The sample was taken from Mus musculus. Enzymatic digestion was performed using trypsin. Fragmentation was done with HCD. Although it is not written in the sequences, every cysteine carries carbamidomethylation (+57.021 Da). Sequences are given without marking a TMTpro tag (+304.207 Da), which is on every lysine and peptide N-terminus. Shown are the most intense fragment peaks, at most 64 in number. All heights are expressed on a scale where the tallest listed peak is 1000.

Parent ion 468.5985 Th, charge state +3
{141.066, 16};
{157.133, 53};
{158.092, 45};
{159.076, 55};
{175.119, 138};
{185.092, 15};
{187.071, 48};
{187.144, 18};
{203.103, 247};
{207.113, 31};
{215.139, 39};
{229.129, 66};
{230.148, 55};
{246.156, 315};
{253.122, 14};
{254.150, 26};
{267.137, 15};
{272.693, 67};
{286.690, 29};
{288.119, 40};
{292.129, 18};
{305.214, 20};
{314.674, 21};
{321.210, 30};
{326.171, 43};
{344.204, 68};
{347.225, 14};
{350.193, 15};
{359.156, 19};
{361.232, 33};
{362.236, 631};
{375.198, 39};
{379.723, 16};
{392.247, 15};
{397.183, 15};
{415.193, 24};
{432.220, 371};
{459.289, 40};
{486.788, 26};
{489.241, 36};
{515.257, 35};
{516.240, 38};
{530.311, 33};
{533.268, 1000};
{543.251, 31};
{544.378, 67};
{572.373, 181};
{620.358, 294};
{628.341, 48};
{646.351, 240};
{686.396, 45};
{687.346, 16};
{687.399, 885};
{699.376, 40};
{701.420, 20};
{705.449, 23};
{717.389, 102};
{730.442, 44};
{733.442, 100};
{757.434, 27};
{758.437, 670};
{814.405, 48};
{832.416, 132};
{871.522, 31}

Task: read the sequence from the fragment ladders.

Precursor (3+) at m/z 468.5985: neutral mass 1402.774 Da.

Reading the y ions from the C-terminus, with water plus a proton (19.018) as the start:
y1 175.119: +156.101 = R
y2 246.156: +71.037 = A
y3 375.198: +129.042 = E
y4 432.220: +57.022 = G
y5 533.268: +101.048 = T
y6 646.351: +113.083 = L/I
y7 717.389: +71.038 = A
y8 832.416: +115.027 = D
The last y ion falls 571.36 short of MH+, which corresponds to a stretch that the mass alone does not identify

Series: b; read from: N-terminus; start: a proton (1.007):
b1 362.236: +361.229 = G with the terminal +304.21
b2 459.289: +97.053 = P
b3 572.373: +113.084 = L/I
b4 687.399: +115.026 = D
b5 758.437: +71.038 = A
b6 871.522: +113.085 = L/I

The peptide that matches is GPIDAITGEAR, with a calculated mass of 1402.774 Da. The masses do not tell L from I, so that choice is not read from the ladders.

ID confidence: 0.99
Marked peaks: 141.066 -> internal TG-H2O | 158.092 -> y1-NH3 | 159.076 -> internal TG | 175.119 -> y1 | 187.071 -> internal DA | 187.144 -> internal IT-CO | 215.139 -> internal IT | 229.129 -> y2-NH3 | 246.156 -> y2 | 267.137 -> y5^2 | 288.119 -> internal TGE | 305.214 -> cleaved tag | 314.674 -> y6-H2O^2 | 326.171 -> internal PID | 350.193 -> y7-H2O^2 | 359.156 -> internal TGEA | 362.236 -> b1 | 375.198 -> y3 | 415.193 -> y4-NH3 | 432.220 -> y4 | 459.289 -> b2 | 515.257 -> y5-H2O | 516.240 -> y5-NH3 | 533.268 -> y5 | 544.378 -> a3 | 572.373 -> b3 | 628.341 -> y6-H2O | 646.351 -> y6 | 687.399 -> b4 | 699.376 -> y7-H2O | 717.389 -> y7 | 730.442 -> a5 | 758.437 -> b5 | 814.405 -> y8-H2O | 832.416 -> y8 | 871.522 -> b6